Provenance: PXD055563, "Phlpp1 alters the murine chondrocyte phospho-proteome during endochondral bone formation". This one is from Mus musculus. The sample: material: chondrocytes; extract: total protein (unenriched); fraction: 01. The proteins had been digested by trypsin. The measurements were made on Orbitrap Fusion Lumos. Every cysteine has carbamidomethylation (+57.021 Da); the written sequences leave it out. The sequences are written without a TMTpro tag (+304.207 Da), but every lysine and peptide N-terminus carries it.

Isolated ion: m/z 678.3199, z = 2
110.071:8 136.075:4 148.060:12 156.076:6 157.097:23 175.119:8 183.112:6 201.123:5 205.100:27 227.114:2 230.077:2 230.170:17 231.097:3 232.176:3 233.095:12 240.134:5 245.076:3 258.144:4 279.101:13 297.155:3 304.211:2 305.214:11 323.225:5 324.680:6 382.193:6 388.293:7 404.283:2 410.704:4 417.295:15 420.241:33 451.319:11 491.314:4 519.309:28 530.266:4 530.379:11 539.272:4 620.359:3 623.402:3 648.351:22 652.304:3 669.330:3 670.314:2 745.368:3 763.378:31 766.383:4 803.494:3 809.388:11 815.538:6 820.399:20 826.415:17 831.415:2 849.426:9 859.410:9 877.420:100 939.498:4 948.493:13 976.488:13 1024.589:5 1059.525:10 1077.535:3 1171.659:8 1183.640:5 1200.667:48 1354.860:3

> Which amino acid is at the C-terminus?
Glutamate, E.

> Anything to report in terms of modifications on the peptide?
Negative.

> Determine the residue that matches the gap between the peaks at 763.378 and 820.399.
Between the peaks lies a gap of 57.021, matching glycine (G), for which the residue mass is 57.021.

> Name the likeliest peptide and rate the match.
1. DVEDGGVTME (0.99)

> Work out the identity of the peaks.
ion	m/z
y1	148.060
int GV	157.097
int VT-H2O	183.112
int VT	201.123
int TM-CO	205.100
int DGG	230.077
int TM	233.095
int GVT-H2O	240.134
int ED	245.076
int GVT	258.144
y2	279.101
tag ion	305.214
b1	420.241
a2	491.314
b2	519.309
a3	620.359
b3	648.351
b4-H2O	745.368
b4	763.378
b5	820.399
a6	849.426
b6-H2O	859.410
b6	877.420
a7	948.493
b7	976.488
b8-H2O	1059.525
b8	1077.535

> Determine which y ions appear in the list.
y1 and y2.

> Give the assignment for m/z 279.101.
m/z 279.101 is assigned as y2, that is, the last 2 residues (ME), charge 1+.

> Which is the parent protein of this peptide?
Bystin (Bysl, O54825), residues 427 to 436.